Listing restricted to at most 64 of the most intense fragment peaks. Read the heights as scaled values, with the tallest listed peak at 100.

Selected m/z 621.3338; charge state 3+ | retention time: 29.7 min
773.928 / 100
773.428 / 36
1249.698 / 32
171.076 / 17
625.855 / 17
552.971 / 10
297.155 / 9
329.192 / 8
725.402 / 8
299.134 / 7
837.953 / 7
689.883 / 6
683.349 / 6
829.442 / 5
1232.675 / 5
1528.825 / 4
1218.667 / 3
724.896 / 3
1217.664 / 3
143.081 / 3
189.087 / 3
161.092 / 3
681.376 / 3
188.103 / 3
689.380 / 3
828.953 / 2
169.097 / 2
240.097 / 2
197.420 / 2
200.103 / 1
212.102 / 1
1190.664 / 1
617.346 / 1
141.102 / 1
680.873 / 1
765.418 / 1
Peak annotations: y_3 +GPR 329.192 | y_6 +PQE 683.349 | y_11 1249.698 | y_12(2+) +Q 689.380 | y_13(2+) +A 724.896 | y_14(2+) +P 773.428 | b_2 +ST 189.087 | y_11-17 1232.675 | y_12-17(2+) 680.873 | y_14-17 1528.825 | b_2-18 171.076 | b_3-18 299.134 | a_2 161.092 | int(PA-28) 141.102 | int(PA) 169.097 | int(AQ) 200.103 | int(QPA) 297.155
Peptide: STQPAQPSLLRPQEGPR (90%)
PTMs: none; Formula: C79H132N26O26; Calculated monoisotopic mass: 1860.9806 Da; Precursor mass error: -0.6 ppm; Matched intensity: 44%; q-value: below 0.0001; Measured neutral mass: 1860.980 Da; Stretches of unproven order: S1-T2, P7-R11, P12-E14, G15-R17

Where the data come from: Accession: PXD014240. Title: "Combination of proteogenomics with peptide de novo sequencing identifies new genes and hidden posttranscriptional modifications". Sampled organism(s): Sordaria macrospora. The digesting enzyme was trypsin.